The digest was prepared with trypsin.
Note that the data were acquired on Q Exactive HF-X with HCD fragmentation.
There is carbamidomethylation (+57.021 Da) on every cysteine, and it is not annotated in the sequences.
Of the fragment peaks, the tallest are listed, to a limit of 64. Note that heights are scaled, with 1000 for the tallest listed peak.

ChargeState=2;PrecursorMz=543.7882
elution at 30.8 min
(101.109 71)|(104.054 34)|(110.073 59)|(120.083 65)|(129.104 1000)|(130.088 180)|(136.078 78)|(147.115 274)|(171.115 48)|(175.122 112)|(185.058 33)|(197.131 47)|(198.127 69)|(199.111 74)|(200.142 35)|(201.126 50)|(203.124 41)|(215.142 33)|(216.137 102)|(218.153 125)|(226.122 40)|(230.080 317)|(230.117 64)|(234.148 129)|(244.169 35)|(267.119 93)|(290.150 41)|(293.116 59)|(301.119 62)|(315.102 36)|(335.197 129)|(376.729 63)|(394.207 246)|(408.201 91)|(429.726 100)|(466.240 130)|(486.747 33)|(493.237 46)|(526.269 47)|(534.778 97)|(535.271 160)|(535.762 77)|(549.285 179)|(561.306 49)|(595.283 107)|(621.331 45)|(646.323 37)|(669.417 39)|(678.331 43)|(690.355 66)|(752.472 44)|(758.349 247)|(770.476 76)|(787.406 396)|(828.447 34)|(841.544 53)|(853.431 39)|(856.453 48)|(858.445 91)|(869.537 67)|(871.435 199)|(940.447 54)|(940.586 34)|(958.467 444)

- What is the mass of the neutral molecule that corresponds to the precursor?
  1085.562 Da, which is the difference m/z − 1.00728 multiplied by 2.

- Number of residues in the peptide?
  A total of 9 residues.

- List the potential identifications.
  1. KSIYEMTSK (prob. 0.99)

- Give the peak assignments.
  101.109: a1
104.054: immonium M
129.104: y1-H2O
130.088: y1-NH3
136.078: immonium Y
147.115: y1
198.127: b2-H2O
199.111: b2-NH3
216.137: b2
234.148: y2
335.197: y3
466.240: y4
493.237: internal-SIYE
534.778: p-H2O^2
535.271: p-NH3^2
595.283: y5
621.331: b5
758.349: y6
853.431: b7
871.435: y7
958.467: y8